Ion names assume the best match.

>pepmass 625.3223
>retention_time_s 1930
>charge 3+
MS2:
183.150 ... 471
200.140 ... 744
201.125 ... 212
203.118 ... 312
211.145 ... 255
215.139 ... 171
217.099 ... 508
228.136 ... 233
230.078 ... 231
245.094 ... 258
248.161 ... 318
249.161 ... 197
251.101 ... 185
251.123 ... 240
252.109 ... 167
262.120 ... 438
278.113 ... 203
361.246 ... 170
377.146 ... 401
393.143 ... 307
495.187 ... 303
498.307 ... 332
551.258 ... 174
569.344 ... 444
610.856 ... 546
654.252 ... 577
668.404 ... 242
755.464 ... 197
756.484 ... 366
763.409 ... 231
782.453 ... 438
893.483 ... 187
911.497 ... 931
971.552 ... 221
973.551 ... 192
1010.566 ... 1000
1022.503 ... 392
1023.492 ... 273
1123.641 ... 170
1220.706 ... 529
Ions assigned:
248.161 → y(2)+
361.246 → y(3)+
498.307 → y(4)+
569.344 → y(5)+
668.404 → y(6)+
782.453 → y(7)+
911.497 → y(8)+
1010.566 → y(9)+
1123.641 → y(10)+
1220.706 → y(11)+
610.856 → y(11)++
262.120 → b(2)+
377.146 → b(3)+
654.252 → b(5)+
893.483 → y(8)-H2O+
245.094 → b(2)-NH3+
183.150 → int. PL-CO
211.145 → int. PL
215.139 → int. IT
230.078 → int. ND
278.113 → int. YN
393.143 → int. NDY
Hits:
#1 FNDYNPLVENVAHITK | firm, 99%
Modifications: none | Formula: C85H128N22O26 | Calculated mass: 1872.9370 Da | Precursor mass error: +4.3 ppm | Intensity explained: 63% | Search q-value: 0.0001 | Measured neutral mass: 1872.945 Da | Residues the ladder does not order: F1-N2, Y4-N5, T15-K16

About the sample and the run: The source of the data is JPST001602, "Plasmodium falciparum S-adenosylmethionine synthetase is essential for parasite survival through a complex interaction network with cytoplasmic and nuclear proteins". Recorded for this sample: organism: Plasmodium falciparum; strain: NF54; extract: streptavidin pull-down of biotinylated proteins; method: nanoLC-MS/MS Orbitrap Exploris 480 DDA positive mode. The digestion used trypsin. These are HCD spectra.